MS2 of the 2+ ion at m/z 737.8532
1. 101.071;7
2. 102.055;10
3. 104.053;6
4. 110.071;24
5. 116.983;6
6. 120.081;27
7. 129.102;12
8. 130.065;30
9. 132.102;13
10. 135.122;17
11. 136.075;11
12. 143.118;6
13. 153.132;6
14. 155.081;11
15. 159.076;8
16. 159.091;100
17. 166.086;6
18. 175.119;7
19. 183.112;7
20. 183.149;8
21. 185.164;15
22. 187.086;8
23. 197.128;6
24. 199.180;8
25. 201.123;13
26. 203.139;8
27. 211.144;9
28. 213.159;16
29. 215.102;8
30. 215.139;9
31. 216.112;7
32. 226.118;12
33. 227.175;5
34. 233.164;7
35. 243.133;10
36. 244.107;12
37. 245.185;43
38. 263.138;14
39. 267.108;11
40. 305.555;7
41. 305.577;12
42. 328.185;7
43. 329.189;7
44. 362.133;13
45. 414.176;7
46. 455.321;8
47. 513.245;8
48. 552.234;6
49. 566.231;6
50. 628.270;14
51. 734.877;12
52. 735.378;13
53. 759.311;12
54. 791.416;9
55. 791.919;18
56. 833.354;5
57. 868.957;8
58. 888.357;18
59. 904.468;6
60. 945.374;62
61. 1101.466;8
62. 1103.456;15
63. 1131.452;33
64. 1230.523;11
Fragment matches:
132.102 → y1 +L
245.185 → y2 +L
267.108 → b2 +HE
414.176 → b3 +F
513.245 → b4 +V
628.270 → b5 +D
759.311 → b6 +M
888.357 → b7 +E
945.374 → b8 +G
1131.452 → b9 +W
566.231 → b9²⁺
1230.523 → b10 +V
227.175 → y2-H2O
1103.456 → a9
185.164 → int VL-CO
213.159 → int VL
215.102 → int VD
216.112 → int GW-CO
244.107 → int GW
102.055 → immonium E
104.053 → immonium M
110.071 → immonium H
120.081 → immonium F
159.091 → immonium W
Plausible peptides:
1. HEFVDMEGWVLL (confidence 99%)
Modified residues: none; Chemical formula: C69H99N15O19S; Theoretical neutral mass: 1473.6962 Da; Explained intensity: 56%; Cleavages seen: 10 of 11; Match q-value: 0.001; Source protein: Laminin subunit alpha-5 (Lama5, Q61001); Protein positions: 1650-1661; Protein's organism: Mus musculus; Precursor neutral mass: 1473.692 Da; Specificity: one end was not made by the enzyme

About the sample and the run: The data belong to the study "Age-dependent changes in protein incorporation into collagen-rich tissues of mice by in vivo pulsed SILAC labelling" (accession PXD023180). The sample is from Mus musculus. Experimental condition: treatment: pulsed SILAC heavy lysine diet. Digestion enzyme: trypsin. MS/MS fragmentation: HCD.